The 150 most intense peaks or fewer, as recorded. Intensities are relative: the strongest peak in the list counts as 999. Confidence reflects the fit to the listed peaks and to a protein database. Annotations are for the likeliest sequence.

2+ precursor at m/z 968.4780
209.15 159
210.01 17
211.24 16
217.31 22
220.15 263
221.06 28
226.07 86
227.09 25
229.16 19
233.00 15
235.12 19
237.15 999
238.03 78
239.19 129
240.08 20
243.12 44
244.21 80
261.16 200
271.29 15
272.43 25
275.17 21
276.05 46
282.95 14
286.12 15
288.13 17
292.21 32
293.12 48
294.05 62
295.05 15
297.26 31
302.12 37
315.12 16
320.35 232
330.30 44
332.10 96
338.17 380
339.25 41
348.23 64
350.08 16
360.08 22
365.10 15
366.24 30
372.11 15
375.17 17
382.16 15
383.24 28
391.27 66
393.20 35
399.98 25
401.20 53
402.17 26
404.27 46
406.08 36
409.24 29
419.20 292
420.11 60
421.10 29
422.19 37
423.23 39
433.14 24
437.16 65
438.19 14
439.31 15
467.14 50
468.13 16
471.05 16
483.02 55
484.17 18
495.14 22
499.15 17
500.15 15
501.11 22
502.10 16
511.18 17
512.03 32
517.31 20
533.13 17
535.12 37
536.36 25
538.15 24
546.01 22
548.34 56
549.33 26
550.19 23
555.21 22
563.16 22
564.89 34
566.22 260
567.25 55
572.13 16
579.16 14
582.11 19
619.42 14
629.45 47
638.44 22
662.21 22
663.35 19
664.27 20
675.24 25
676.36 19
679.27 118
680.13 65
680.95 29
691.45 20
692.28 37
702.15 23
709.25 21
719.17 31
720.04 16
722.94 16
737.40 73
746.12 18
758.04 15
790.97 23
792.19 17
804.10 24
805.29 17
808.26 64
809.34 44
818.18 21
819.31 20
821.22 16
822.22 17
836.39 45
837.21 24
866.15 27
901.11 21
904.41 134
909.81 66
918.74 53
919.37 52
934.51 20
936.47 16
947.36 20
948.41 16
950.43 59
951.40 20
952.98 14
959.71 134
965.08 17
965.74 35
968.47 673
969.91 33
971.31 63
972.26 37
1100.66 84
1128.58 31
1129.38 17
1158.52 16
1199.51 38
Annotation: 261.16 (y2), 332.10 (y3), 679.27 (y6), 808.26 (y7), 1100.66 (y9), 1199.51 (y10), 237.15 (b2), 338.17 (b3), 437.16 (b4), 737.40 (b7), 836.39 (b8), 1128.58 (b10), 243.12 (y2-H2O), 320.35 (b3-H2O), 947.36 (b9-H2O), 209.15 (a2), 409.24 (a4), 538.15 (a5), 709.25 (a7), 419.20 (y4 or b4-H2O), 566.22 (y5 or b5), 959.71 (prec-H2O^2), 438.19 (b4+i), 837.21 (b8+i)
Possible peptides:
1. VHTVENGVEYELFSANK (confidence 99%)
Chemical formula: C86H130N22O29
Theoretical neutral mass: 1934.9374 Da
Mass error: +2.1 ppm
Explained intensity: 42%
Bonds covered: 9 of 16
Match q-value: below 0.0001
Protein match: Putative teichuronic acid biosynthesis glycosyltransferase TuaH (tuaH, O32267)
Neutral mass: 1934.941 Da

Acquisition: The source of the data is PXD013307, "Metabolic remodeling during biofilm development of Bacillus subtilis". The sample originates from Bacillus subtilis subsp. subtilis NCIB 3610 = ATCC 6051 = DSM 10. Sample conditions: strain: NCIB 3610; material: pellicle biofilm cells; time: 32 h. Digestion: trypsin. Fragmentation was done with HCD. The fragment scans are low resolution (about ±0.5 m/z).